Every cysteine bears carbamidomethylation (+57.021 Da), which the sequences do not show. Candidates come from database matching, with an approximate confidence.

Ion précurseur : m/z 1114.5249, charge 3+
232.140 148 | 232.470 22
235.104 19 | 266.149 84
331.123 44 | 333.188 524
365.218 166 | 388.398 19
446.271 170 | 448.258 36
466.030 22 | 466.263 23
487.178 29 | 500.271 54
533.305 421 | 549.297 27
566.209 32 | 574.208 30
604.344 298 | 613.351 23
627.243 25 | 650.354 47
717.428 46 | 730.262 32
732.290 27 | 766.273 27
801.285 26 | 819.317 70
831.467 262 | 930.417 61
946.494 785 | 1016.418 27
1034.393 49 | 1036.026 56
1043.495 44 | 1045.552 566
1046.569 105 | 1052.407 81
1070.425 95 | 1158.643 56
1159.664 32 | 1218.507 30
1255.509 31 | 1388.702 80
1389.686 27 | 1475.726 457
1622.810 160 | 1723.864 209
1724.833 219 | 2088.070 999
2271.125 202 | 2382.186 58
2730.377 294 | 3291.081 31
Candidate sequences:
1) SSSSSSSSSASQPSPPAVTFSDDLVDNLASITGR (confidence 0.90)
Mods: none; Theoretical neutral mass: 3340.5543 Da; Matched intensity: 77%; Backbone bonds with an ion: 16 of 33; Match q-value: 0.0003; Measured neutral mass: 3340.553 Da
What each peak is:
232.140 148 <y2> | 232.470 22 <n/a>
235.104 19 <n/a> | 266.149 84 <internal PPA>
331.123 44 <b4-H2O> | 333.188 524 <y3>
365.218 166 <internal PPAV> | 388.398 19 <n/a>
446.271 170 <y4> | 448.258 36 <n/a>
466.030 22 <n/a> | 466.263 23 <internal PPAVT>
487.178 29 <n/a> | 500.271 54 <n/a>
533.305 421 <y5> | 549.297 27 <n/a>
566.209 32 <n/a> | 574.208 30 <n/a>
604.344 298 <y6> | 613.351 23 <n/a>
627.243 25 <n/a> | 650.354 47 <n/a>
717.428 46 <y7> | 730.262 32 <n/a>
732.290 27 <n/a> | 766.273 27 <b9-H2O>
801.285 26 <n/a> | 819.317 70 <n/a>
831.467 262 <y8> | 930.417 61 <n/a>
946.494 785 <y9> | 1016.418 27 <n/a>
1034.393 49 <n/a> | 1036.026 56 <y20-NH3^2+>
1043.495 44 <n/a> | 1045.552 566 <y10>
1046.569 105 <n/a> | 1052.407 81 <b12-H2O>
1070.425 95 <b12> | 1158.643 56 <y11>
1159.664 32 <n/a> | 1218.507 30 <n/a>
1255.509 31 <n/a> | 1388.702 80 <y13>
1389.686 27 <n/a> | 1475.726 457 <y14>
1622.810 160 <y15> | 1723.864 209 <y16>
1724.833 219 <n/a> | 2088.070 999 <y20>
2271.125 202 <n/a> | 2382.186 58 <y23-H2O>
2730.377 294 <n/a> | 3291.081 31 <n/a>

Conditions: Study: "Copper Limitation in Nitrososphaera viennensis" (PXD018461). Organism of origin: Nitrososphaera viennensis EN76. Conditions of this sample: strain: EN76; material: cells; treatment: copper limitation (TETA chelator); time: 13 days; extract: TRIzol protein extract. The proteins underwent trypsin digestion. Spectrometer: Q Exactive Plus. Charge deconvolution was applied to those fragments whose charge was readable.